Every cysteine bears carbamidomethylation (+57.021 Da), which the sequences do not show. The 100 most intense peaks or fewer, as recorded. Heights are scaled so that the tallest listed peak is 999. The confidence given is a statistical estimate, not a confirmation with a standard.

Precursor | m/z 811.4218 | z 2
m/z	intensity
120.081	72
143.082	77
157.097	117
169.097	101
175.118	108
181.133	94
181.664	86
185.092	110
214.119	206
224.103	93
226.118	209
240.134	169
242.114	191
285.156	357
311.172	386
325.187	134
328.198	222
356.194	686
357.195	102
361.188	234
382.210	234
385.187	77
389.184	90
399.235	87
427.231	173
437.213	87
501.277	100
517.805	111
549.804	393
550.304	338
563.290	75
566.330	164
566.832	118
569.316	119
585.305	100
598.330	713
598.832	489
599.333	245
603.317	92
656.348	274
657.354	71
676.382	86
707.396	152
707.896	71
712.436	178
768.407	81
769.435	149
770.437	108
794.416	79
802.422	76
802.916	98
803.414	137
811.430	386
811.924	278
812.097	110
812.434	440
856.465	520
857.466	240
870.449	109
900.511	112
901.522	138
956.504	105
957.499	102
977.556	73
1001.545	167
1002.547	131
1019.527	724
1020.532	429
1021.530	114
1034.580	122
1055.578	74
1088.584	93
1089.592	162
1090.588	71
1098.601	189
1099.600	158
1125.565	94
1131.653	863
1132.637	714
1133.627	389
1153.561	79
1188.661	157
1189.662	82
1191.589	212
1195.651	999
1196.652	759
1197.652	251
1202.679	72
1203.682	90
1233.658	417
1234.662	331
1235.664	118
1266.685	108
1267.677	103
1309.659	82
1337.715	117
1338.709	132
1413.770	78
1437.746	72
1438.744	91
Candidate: SPGFTLYSLSGHVTR 90%
Formula: C73H112N20O22
Precursor error: +1.9 ppm
Bonds covered: 9 of 14
Order taken from the database: S1-P2, T5-L6, G11-T14
Annotation: 1019.53 y_9 | 856.47 y_8 | 1020.53 y_9 isotope | 1233.66 y_11 | 1234.66 y_11 isotope | 656.35 y_6 | 857.47 y_8 isotope | 361.19 a_4 | 214.12 a_3 | 242.11 b_3 | 769.44 y_7 | 803.41 p-NH3++ isotope | 569.32 y_5 | 1235.66 y_11 2nd isotope | 157.10 a_2 | 1021.53 y_9 2nd isotope | 185.09 b_2 | 770.44 y_7 isotope | 175.12 y_1 | 585.31 b_6-H2O | 802.92 p-NH3++ | 224.10 b_3-H2O | 603.32 b_6 | 1438.74 y_13 isotope | 389.18 b_4 | 802.42 p-H2O++ | 1437.75 y_13 | 120.08 imm F | 657.35 y_6 isotope
Probably mixed in: AAAAAAPPPLDVM(+15.99)AALR, charge 2, m/z 811.44; its peaks: 143.08 b_2 | 285.16 b_4 | 356.19 b_5 | 427.23 b_6 | 676.38 y_6 | 1001.55 y_9 | 1098.60 y_10 | 1195.65 y_11 | 1266.69 y_12

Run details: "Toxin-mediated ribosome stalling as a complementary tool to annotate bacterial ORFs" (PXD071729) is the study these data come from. The sample was prepared from Mycobacterium tuberculosis H37Rv. Proteolysis was carried out with trypsin. These spectra were measured on Orbitrap Eclipse.